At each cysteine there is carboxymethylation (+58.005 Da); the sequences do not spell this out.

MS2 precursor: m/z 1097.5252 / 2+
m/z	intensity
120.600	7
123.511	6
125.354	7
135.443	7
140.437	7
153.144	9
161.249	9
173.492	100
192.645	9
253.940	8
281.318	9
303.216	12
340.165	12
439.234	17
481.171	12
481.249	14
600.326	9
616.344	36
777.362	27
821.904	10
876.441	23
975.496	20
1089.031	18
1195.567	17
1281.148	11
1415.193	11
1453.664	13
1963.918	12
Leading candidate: ANATVDGLEQGYVVCPSEKR (prob. 90%)
Modifications: only the fixed ones
Chemical formula: C92H148N26O34S
Matched intensity: 40%
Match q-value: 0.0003
Protein: ATP-dependent RNA helicase DDX18 (DDX18, Q9NVP1)
Species: Homo sapiens
Neutral mass: 2193.036 Da
Residues the ladder does not order: A1-Q10, G11-Y12, P16-E18, K19-R20
Labelled peaks: 303.216 (y2), 616.344 (y5), 777.362 (y6), 876.441 (y7), 975.496 (y8), 1195.567 (y10), 340.165 (b4-H2O), 439.234 (b5-H2O), 1089.031 (precursor-NH3(2+))

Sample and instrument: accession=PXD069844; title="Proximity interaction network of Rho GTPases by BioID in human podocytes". Sample source (organism): Homo sapiens. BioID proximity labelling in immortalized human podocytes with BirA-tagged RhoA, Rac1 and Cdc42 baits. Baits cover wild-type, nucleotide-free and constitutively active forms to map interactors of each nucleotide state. Recorded for this sample: material: immortalized podocytes, streptavidin pulldown; treatment: BioID bait Cdc42; genotype: wild type. Proteins were cut into peptides with trypsin. What were the spectra measured on? Orbitrap Fusion.